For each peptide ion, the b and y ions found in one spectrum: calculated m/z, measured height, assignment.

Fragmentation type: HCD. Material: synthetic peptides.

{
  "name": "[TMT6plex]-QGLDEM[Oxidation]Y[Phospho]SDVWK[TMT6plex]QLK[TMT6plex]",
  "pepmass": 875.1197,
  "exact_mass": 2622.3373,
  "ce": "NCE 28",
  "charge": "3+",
  "moz": [358.23, 376.28, 415.25, 487.84, 489.36, 528.33, 580.88, 617.42, 630.42, 643.36, 731.45, 772.40, 852.96, 926.48, 991.00, 1003.97, 1048.51, 1124.54, 1133.57, 1364.53],
  "rel_int": [18, 30, 5, 11, 10, 13, 23, 16, 100, 46, 7, 11, 12, 7, 14, 12, 7, 10, 14, 8],
  "label": ["b1", "y1", "b2", "y4 2+", "y2", "b3", "y5 2+", "y3", "y6 2+", "b4", "y8 2+", "b5", "y9 2+", "y10 2+", "y11 2+", "b12 2+", "y12 2+", "b14 2+", "y14 2+", "b9"]
}

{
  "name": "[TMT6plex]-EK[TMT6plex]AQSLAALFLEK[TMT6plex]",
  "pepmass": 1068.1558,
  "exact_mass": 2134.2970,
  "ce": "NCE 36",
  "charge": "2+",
  "moz": [359.21, 376.28, 505.32, 558.34, 593.86, 618.40, 629.38, 685.92, 716.47, 759.46, 765.47, 787.51, 816.00, 878.55, 880.52, 889.05, 915.57, 949.59, 1002.60, 1020.63, 1115.68, 1133.71, 1186.72, 1220.75, 1257.76, 1348.80, 1370.84, 1419.84, 1517.91, 1630.99, 1760.04, 1777.10],
  "rel_int": [16, 100, 55, 12, 26, 44, 69, 51, 41, 23, 53, 30, 5, 30, 10, 38, 38, 34, 34, 34, 42, 14, 53, 24, 60, 16, 50, 18, 29, 16, 18, 4],
  "label": ["b1", "y1", "y2", "b6 2+", "b7 2+", "y3", "b8 2+", "b9 2+", "b2", "b10 2+", "y4", "b3", "b11 2+", "y5", "b12 2+", "y12 2+", "b4", "y6", "b5", "y7", "b6", "y8", "b7", "y9", "b8", "y10", "b9", "y11", "b10", "b11", "b12", "y12"]
}

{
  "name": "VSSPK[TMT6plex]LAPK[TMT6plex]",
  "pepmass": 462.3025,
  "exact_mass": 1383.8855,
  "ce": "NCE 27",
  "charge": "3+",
  "moz": [187.11, 237.17, 329.23, 364.73, 376.28, 421.27, 456.79, 473.33, 507.86, 544.37, 556.38, 599.90, 643.42, 657.45, 912.57],
  "rel_int": [3, 10, 2, 2, 5, 2, 7, 100, 2, 8, 15, 10, 8, 3, 2],
  "label": ["b2", "y2 2+", "y4 2+", "b5 2+", "y1", "b6 2+", "b7 2+", "y2", "y5 2+", "y3", "y6 2+", "y7 2+", "y8 2+", "y4", "b7"]
}

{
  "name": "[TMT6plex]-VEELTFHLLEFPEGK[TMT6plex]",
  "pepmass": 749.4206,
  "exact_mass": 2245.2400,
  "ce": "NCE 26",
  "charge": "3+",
  "moz": [330.20, 376.28, 403.73, 433.30, 543.30, 562.34, 581.34, 587.32, 599.84, 649.87, 656.38, 659.39, 720.90, 794.43, 801.46, 806.46, 842.96, 907.48, 935.50, 948.52, 1048.59, 1085.58, 1161.67, 1440.79],
  "rel_int": [5, 1, 4, 6, 44, 4, 1, 1, 51, 4, 36, 92, 100, 69, 3, 32, 2, 3, 21, 9, 17, 3, 5, 1],
  "label": ["y4 2+", "y1", "y5 2+", "y2", "b7 2+", "y3", "y8 2+", "b3", "b8 2+", "y9 2+", "b9 2+", "y4", "b10 2+", "b11 2+", "b5", "y5", "b12 2+", "b13 2+", "y6", "b6", "y7", "b7", "y8", "b10"]
}

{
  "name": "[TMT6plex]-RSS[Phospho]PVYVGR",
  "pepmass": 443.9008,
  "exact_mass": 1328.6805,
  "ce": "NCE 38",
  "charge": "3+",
  "moz": [175.12, 193.64, 232.14, 237.16, 247.64, 320.65, 331.21, 345.70, 386.27, 418.72, 494.27, 500.25, 593.34, 690.39],
  "rel_int": [35, 46, 21, 27, 4, 10, 38, 5, 4, 10, 100, 6, 28, 90],
  "label": ["y1", "b1 2+", "y2", "b2 2+", "y4 2+", "b3 2+", "y3", "y6 2+", "b1", "b5 2+", "y4", "b6 2+", "y5", "y6"]
}